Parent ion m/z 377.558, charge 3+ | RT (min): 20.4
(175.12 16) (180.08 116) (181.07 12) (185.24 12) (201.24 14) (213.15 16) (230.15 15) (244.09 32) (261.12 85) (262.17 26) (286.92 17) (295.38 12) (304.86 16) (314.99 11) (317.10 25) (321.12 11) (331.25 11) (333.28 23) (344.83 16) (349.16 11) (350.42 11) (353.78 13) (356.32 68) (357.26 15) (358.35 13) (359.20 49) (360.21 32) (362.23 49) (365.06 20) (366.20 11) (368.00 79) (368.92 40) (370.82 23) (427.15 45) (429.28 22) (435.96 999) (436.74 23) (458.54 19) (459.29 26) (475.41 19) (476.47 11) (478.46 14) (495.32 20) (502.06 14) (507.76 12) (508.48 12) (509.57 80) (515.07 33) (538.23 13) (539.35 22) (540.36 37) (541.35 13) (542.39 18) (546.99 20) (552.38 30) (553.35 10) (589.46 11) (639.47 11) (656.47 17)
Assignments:
435.96: y8++
509.57: y9++
261.12: b2
429.28: b4
359.20: y3-NH3
Top hit: LM[Oxidation]PALNVTKK
Reliability: near certain
Formula: C50H91N13O14S; Monoisotopic mass: 1129.6529 Da; Share of listed intensity explained: 50%; Bond coverage: 3 of 9; Measured neutral mass: 1129.652 Da; Order not shown by the fragments: P3-A4, L5-K10

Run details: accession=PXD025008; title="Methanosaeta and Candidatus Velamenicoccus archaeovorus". The sample: run type: fraction series; organism: Methanosaeta and Candidatus Velamenicoccus archaeovorus (enrichment culture); material: cells; medium: methanogenic medium with limonene as carbon source; extract: 10 000 S pellet (10kS cells); fraction: gel slice 01. Digestion: trypsin. Instrument and fragmentation method: LTQ Orbitrap Velos, CID. Fragments were measured at unit resolution, so match them within 0.5 m/z.